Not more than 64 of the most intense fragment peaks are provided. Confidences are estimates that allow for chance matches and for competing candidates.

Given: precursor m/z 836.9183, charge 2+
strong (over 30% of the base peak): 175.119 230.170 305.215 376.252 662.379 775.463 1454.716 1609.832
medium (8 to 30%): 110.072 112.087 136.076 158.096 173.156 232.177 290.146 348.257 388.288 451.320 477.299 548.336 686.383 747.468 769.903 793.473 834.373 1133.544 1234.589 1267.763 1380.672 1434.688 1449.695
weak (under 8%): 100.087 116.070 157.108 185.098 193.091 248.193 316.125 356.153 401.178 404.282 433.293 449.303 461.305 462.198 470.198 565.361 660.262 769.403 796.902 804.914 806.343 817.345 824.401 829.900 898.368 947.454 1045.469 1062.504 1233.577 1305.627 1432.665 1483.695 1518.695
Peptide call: (tmtpro)-ATANLPSYNM(ox)DR (0.99)
Theoretical neutral mass: 1671.8211 Da
Precursor error: +0.6 ppm
Intensity explained: 41%
Bonds covered: 7 of 11
Protein: Ubiquitin-associated domain-containing protein 1 (UBAC1, Q9BSL1)
Protein's organism: Homo sapiens
Peaks accounted for: immonium R-NH3 = 112.087 | immonium Y = 136.076 | y1-H2O = 157.108 | y1 = 175.119 | y2 = 290.146 | intact tag = 305.215 | a1 = 348.257 | b1 = 376.252 | a2 = 449.303 | int PSYN = 462.198 | b2 = 477.299 | b3 = 548.336 | b4 = 662.379 | a5 = 747.468 | b5 = 775.463 | prec-CH4SO++ = 804.914 | y7-CH4SO = 834.373 | y7 = 898.368 | y8-CH4SO = 947.454

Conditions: Organism of origin: Homo sapiens. Conditions of this sample: strain: HepaRG. The sample was digested using trypsin.